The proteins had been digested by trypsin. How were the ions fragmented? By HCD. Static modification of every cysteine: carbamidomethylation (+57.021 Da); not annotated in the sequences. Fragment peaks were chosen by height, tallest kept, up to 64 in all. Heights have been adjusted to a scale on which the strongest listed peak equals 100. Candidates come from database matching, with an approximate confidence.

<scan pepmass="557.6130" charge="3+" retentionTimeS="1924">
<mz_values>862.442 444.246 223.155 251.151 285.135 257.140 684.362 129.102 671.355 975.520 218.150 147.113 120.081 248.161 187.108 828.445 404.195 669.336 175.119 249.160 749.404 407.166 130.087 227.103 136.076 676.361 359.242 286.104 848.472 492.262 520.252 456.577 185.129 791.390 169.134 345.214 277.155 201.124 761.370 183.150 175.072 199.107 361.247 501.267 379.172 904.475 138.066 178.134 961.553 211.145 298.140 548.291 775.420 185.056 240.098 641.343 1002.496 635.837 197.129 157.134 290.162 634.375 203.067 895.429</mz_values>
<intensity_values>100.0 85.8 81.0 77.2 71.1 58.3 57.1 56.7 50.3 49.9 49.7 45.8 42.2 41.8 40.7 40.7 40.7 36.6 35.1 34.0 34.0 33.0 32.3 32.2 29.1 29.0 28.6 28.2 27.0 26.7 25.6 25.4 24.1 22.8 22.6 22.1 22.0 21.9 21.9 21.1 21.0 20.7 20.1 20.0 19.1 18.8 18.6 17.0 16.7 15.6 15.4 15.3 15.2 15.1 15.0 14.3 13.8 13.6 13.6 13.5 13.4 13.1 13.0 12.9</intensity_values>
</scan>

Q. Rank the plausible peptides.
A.
1) DSTPDGHIVDSSVITK, confident

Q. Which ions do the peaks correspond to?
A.
- y1-H2O+, 129.102
- y1-NH3+, 130.087
- y1+, 147.113
- a2+, 175.072
- b2-H2O+, 185.056
- b2+, 203.067
- y2+, 248.161
- b3-H2O+, 286.104
- y3+, 361.247
- y13+++, 456.577
- y6+, 634.375
- y12++, 635.837
- y13++, 684.362
- y7+, 749.404
- y8+, 848.472
- y9+, 961.553
Apparently also in the isolation window: HFGVDIPEAK, charge 2, m/z 556.80; its peaks: y2+ 218.150, b2+ 285.135, y4+ 444.246, b6+ 669.336, y8+ 828.445, b8+ 895.429, y9+ 975.520